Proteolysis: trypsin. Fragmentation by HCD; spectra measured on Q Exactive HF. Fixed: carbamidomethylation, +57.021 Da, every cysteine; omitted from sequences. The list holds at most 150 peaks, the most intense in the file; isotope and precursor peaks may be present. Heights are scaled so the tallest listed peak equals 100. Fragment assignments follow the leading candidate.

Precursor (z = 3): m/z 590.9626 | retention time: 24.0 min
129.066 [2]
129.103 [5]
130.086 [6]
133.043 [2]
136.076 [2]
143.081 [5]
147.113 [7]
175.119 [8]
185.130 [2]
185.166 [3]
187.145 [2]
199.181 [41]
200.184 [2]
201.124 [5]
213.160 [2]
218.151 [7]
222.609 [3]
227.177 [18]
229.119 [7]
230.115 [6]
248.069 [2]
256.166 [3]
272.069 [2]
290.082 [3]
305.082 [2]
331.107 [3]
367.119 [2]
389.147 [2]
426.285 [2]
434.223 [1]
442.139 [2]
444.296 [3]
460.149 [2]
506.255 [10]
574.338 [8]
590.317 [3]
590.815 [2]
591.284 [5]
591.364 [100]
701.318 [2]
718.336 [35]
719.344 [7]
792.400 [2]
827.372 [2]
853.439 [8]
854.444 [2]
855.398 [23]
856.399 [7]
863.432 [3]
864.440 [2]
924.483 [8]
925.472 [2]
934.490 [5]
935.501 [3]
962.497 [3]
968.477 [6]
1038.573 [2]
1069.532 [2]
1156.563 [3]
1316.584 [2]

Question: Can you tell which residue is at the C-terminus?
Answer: Residue: arginine (R).

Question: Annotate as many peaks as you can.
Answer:
y1 +R: 175.119
y4 +TTE: 506.255
y6 +PD: 718.336
y7 +H: 855.398
y8 +I: 968.477
y9 +T: 1069.532
y10 +S: 1156.563
y11 +C: 1316.584
b2 +LI: 227.177
y6-NH3: 701.318
a2: 199.181
int(IV-CO): 185.166
int(VE-CO): 201.124
int(IV): 213.160
int(VE): 229.119
int(CS): 248.069
int(EC-H2O): 272.069
int(EC): 290.082
int(VEC): 389.147
immonium C(cam): 133.043
a2 isotope: 200.184
y6 isotope: 719.344
y7 isotope: 856.399

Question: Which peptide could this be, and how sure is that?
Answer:
- LIVECSTIHPDTTER [very high]

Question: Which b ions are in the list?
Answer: b2.

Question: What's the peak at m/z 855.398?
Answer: The m/z 855.398 peak is y7, meaning the last 7 residues (HPDTTER), charge 1+.

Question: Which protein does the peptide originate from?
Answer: Uncharacterized protein (SMACR_00871, A0A8S9A7H8), residues 95 to 109.